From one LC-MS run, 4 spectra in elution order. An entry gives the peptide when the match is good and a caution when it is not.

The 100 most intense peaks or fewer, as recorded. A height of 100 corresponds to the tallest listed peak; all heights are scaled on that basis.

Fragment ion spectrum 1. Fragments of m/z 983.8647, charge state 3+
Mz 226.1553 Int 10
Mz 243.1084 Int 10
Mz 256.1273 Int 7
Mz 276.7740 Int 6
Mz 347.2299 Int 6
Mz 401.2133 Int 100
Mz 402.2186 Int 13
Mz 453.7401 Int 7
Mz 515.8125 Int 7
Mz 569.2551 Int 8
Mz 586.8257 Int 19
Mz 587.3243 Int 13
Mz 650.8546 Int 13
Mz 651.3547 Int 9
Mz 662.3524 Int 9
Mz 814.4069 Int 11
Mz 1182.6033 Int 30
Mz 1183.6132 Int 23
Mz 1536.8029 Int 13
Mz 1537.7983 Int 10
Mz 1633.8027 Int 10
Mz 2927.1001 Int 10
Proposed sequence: KPGPDIILSHNQLSGPIPASLGQIDPER 0.90
PTMs: none | Formula: C130H213N37O41 | Calculated monoisotopic mass: 2948.5720 Da | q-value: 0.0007 | Order not fixed by the main ion series: K1-P2, G3-N11, S14-I17, P18-L21, G22-D25, P26-R28
Peak identities: 401.2133 is y3; 1182.6033 is y11; 1183.6132 is y11 iso1; 586.8257 is b11^2; 1536.8029 is y15; 402.2186 is y3 iso1; 650.8546 is b12^2; 587.3243 is b11^2 iso1; 814.4069 is y7; 1537.7983 is y15 iso1; 243.1084 is int(NQ); 226.1553 is b2; 651.3547 is b12^2 iso1; 256.1273 is int(PAS)

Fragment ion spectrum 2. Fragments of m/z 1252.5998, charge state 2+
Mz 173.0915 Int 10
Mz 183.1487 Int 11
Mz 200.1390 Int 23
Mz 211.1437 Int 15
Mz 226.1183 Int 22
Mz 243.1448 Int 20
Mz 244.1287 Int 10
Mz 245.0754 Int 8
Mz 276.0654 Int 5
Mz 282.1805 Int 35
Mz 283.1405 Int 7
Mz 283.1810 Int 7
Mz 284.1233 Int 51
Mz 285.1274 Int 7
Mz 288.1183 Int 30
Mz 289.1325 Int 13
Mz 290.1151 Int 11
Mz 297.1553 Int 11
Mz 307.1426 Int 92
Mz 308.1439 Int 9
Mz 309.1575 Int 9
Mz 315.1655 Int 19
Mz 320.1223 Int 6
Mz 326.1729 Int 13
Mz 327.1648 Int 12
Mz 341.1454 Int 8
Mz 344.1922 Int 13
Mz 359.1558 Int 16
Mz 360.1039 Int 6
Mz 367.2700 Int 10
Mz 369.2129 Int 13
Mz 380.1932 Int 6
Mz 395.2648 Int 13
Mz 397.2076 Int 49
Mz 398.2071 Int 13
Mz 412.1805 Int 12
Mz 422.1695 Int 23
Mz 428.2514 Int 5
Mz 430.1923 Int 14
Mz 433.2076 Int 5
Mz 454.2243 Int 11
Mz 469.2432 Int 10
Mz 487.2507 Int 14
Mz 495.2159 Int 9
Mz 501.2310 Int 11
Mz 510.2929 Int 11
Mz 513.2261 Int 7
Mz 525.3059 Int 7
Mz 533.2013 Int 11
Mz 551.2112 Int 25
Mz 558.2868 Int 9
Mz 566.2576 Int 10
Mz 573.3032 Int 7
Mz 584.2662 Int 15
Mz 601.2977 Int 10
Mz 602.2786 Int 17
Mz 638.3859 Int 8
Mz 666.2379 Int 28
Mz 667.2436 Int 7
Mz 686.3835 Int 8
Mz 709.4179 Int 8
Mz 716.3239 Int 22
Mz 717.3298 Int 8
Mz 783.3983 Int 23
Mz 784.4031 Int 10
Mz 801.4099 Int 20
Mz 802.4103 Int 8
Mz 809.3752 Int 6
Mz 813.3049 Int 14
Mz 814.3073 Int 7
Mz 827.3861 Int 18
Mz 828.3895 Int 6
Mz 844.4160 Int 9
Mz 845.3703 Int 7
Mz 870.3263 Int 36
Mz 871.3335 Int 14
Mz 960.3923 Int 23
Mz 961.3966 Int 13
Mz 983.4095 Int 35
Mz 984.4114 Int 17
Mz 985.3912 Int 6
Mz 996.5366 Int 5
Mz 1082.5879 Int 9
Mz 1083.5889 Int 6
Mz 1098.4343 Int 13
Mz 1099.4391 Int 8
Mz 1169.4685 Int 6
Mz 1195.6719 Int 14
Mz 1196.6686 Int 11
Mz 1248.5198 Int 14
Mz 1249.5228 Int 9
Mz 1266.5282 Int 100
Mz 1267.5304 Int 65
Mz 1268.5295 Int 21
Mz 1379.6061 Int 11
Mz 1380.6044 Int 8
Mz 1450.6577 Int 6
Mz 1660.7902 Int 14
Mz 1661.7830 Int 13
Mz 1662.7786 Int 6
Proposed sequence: AKTADAK[+43.0058]DPLAIPADLGFDEDC[+57.0215]K 0.85
PTMs: carbamylation on K7 and carbamidomethylation on C22 | Formula: C107H170N28O39S | Calculated monoisotopic mass: 2503.1901 Da | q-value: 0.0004 | Order not fixed by the main ion series: A1-K2, T3-D5, K7-D8, P9-L10, C22-K23
Peak identities: 1266.5282 is y11; 307.1426 is y2; 1267.5304 is y11 iso1; 284.1233 is int(PAD); 397.2076 is int(DPLA); 870.3263 is y7; 282.1805 is int(PLA); 983.4095 is y8; 288.1183 is int(TAD); 666.2379 is y5; 551.2112 is y4; 200.1390 is b2; 422.1695 is y3; 1268.5295 is y11 iso2; 827.3861 is b8-NH3; 984.4114 is y8 iso1; 359.1558 is int(TADA); 487.2507 is b5; 813.3049 is y6; 1660.7902 is y15; 871.3335 is y7 iso1; 1248.5198 is y11-H2O; 326.1729 is int(DPL); 1098.4343 is y9; 289.1325 is y2-H2O; 1661.7830 is y15 iso1; 398.2071 is int(DPLA) iso1; 395.2648 is int(PLAI); 533.2013 is y4-H2O; 290.1151 is y2-NH3; 1379.6061 is y12; 601.2977 is int(PADLGF); 469.2432 is b5-H2O; 844.4160 is b8; 308.1439 is y2 iso1; 1249.5228 is y11-H2O iso1; 558.2868 is b6; 1099.4391 is y9 iso1; 1380.6044 is y12 iso1; 283.1810 is int(PLA) iso1; 814.3073 is y6 iso1; 285.1274 is int(PAD) iso1; 667.2436 is y5 iso1; 1169.4685 is y10; 320.1223 is int(GFD); 1450.6577 is y13; 828.3895 is b8-NH3 iso1; 360.1039 is int(DED); 1662.7786 is y15 iso2; 433.2076 is int(DLGF)

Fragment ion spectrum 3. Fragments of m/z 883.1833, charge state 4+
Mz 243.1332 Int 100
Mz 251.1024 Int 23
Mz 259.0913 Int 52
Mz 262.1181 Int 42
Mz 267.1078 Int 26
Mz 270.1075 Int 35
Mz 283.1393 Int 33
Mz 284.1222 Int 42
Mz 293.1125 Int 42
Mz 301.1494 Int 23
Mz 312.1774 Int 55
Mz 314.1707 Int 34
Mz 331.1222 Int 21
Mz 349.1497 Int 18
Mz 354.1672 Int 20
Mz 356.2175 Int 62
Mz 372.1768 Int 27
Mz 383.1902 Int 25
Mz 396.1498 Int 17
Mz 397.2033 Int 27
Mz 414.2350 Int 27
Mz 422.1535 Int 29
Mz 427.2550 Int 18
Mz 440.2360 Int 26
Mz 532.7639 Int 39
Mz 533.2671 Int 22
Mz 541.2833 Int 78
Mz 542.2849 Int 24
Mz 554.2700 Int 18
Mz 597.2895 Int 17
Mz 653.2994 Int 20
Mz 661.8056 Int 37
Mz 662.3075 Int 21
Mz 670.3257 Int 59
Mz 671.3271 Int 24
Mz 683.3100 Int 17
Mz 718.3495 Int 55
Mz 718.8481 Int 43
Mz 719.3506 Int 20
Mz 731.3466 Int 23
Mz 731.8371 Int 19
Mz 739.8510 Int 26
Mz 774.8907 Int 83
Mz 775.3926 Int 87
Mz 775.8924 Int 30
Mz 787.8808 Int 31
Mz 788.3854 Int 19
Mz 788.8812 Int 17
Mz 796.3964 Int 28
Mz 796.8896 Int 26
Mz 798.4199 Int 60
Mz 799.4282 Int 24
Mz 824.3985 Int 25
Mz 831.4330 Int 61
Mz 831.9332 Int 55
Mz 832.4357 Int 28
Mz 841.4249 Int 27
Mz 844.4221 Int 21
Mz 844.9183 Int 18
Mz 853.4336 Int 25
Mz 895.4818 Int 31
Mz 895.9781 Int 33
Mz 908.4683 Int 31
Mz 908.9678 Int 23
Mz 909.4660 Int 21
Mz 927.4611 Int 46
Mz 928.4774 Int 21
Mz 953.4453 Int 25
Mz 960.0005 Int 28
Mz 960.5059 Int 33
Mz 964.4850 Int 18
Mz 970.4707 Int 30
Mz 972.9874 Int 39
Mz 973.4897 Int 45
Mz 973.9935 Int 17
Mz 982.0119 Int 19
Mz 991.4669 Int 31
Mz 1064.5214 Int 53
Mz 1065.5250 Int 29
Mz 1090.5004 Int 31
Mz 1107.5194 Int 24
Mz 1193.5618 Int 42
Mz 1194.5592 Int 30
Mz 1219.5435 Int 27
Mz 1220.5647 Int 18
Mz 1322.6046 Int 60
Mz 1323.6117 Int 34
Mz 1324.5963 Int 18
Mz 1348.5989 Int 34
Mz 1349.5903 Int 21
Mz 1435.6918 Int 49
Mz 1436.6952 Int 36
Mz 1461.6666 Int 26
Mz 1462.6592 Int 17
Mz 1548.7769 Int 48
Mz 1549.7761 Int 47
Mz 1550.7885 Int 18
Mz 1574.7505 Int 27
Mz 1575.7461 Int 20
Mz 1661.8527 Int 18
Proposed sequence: N[+0.9840]ILEAAFNTDYEEIEKVLLEEHEKETQHR with an M+1 precursor 0.50 / NILEAAFN[+0.9840]TDYEEIEKVLLEEHEKETQHR with an M+1 precursor 0.40
Peak identities for the first candidate: 775.3926 is y12^2 iso1; 774.8907 is y12^2; 541.2833 is y4; 356.2175 is int(ILE); 1322.6046 is y10; 798.4199 is y6; 670.3257 is y5; 718.3495 is y11^2; 312.1774 is y2; 1064.5214 is y8; 1435.6918 is y11; 1548.7769 is y12; 1549.7761 is y12 iso1; 927.4611 is y7; 718.8481 is y11^2 iso1; 1193.5618 is y9; 532.7639 is y8^2; 661.8056 is y10^2; 1436.6952 is y11 iso1; 314.1707 is int(LEA); 1323.6117 is y10 iso1; 1090.5004 is b10; 1194.5592 is y9 iso1; 775.8924 is y12^2 iso2; 1065.5250 is y8 iso1; 422.1535 is int(YEE); 372.1768 is int(EEI); 440.2360 is y3; 799.4282 is y6 iso1; 542.2849 is y4 iso1; 671.3271 is y5 iso1; 533.2671 is y8^2 iso1; 331.1222 is int(NTD); 662.3075 is y10^2 iso1; 719.3506 is y11^2 iso2; 653.2994 is y5-NH3; 354.1672 is int(EEI-H2O); 427.2550 is int(ILEA); 1550.7885 is y12 iso2; 396.1498 is int(EEH); 597.2895 is y9^2

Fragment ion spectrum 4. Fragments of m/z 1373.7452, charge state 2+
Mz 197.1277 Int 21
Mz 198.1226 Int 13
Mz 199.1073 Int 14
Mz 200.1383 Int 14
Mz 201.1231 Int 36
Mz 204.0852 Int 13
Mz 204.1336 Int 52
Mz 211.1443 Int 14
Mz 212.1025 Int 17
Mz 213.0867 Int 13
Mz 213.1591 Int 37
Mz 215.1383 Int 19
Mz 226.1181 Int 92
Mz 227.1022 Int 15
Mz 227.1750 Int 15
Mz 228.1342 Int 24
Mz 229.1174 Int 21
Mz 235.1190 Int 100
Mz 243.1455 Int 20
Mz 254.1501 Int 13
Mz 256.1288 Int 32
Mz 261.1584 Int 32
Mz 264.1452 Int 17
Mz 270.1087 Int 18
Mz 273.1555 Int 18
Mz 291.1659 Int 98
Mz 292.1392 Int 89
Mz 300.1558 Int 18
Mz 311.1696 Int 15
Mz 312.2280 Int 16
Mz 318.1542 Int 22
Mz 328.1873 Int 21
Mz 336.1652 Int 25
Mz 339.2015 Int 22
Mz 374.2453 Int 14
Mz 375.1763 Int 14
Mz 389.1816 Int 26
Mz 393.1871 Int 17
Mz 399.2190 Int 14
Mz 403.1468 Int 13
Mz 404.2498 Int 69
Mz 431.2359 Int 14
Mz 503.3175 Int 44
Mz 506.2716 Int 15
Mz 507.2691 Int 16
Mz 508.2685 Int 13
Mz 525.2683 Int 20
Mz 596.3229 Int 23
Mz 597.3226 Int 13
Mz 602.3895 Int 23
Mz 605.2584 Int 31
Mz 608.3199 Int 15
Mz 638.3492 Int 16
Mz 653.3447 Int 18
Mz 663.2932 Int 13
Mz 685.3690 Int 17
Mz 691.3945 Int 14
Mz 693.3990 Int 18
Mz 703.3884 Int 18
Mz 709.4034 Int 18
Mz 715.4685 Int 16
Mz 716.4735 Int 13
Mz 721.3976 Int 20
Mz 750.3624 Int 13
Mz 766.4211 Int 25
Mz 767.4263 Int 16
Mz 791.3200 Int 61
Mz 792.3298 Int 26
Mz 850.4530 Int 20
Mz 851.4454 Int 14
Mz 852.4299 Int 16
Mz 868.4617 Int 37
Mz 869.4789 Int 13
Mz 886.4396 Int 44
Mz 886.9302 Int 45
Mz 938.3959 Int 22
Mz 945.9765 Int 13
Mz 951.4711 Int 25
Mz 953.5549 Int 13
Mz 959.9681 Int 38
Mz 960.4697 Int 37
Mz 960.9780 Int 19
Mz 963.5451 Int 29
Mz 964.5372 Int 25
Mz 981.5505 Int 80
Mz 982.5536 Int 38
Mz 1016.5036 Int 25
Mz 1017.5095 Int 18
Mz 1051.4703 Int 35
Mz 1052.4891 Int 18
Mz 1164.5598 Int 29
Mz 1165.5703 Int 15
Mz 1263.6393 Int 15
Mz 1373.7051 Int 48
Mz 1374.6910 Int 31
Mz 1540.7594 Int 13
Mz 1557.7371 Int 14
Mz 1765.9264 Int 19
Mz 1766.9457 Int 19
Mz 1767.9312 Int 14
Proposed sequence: SKPH[+57.0215]TLFLPQYTDADFILVVLSGK 0.30 / SKPH[+57.0215]TIFLPQYTDADFILVVLSGK 0.30 / SK[+57.0215]PHTLFLPQYTDADFILVVLSGK 0.10
Peak identities for the first candidate: 291.1659 is y3; 981.5505 is b8; 404.2498 is y4; 204.1336 is y2; 503.3175 is y5; 886.4396 is b15^2; 959.9681 is b16^2; 982.5536 is b8 iso1; 868.4617 is b7; 960.4697 is b16^2 iso1; 605.2584 is int(PQYTD); 963.5451 is b8-H2O; 389.1816 is int(PQY); 766.4211 is int(PH[+57.0215]TLFL); 951.4711 is b16-NH3^2; 1016.5036 is b17^2; 602.3895 is y6; 339.2015 is int(LPQ); 850.4530 is b7-H2O; 721.3976 is b6; 1765.9264 is y16; 960.9780 is b16^2 iso2; 273.1555 is y3-H2O; 703.3884 is b6-H2O; 693.3990 is a6; 393.1871 is int(PH[+57.0215]T); 312.2280 is int(LVV); 715.4685 is y7; 767.4263 is int(PH[+57.0215]TLFL) iso1; 507.2691 is b4; 506.2716 is int(PH[+57.0215]TL); 608.3199 is b5; 851.4454 is b7-NH3; 199.1073 is b2-NH3; 375.1763 is int(PH[+57.0215]T-H2O); 374.2453 is int(LFL); 403.1468 is int(TDAD); 198.1226 is b2-H2O; 716.4735 is y7 iso1; 953.5549 is a8

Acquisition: The protease here was trypsin. These are HCD spectra.